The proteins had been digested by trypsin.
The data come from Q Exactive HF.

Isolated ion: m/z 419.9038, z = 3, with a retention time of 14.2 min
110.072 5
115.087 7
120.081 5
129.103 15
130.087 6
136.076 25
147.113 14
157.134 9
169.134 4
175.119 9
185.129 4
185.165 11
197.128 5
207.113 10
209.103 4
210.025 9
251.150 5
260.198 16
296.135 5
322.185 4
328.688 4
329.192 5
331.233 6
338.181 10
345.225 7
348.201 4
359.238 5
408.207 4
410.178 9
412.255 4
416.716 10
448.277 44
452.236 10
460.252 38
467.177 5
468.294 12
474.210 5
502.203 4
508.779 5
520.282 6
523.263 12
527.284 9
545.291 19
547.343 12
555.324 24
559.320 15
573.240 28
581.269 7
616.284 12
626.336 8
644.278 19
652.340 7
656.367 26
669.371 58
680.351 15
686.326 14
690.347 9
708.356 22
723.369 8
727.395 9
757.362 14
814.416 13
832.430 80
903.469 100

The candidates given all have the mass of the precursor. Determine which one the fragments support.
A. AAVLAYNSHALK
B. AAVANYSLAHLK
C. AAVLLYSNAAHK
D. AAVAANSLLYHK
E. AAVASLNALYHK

The peptide is AAVLAYNSHALK (A). Count the b and y ions that match: 11 for A, 4 for B, 4 for C, 2 for D and 2 for E.

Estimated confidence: very strong
Matched peaks: y1 = 147.113, y2 = 260.198, y3 = 331.233, y4 = 468.294, y5 = 555.324, y6 = 669.371, y7 = 832.430, y7²⁺ = 416.716, y8 = 903.469, y8²⁺ = 452.236, y9²⁺ = 508.779, y1-H2O = 129.103, y1-NH3 = 130.087, y6-NH3 = 652.340, y7-H2O = 814.416, y7-NH3²⁺ = 408.207, a2 = 115.087, int LA-CO = 157.134, int LA = 185.129, int HA = 209.103, int SHA = 296.135, int HAL = 322.185, int NSHA = 410.178, int YNSH = 502.203, imm H = 110.072, imm Y = 136.076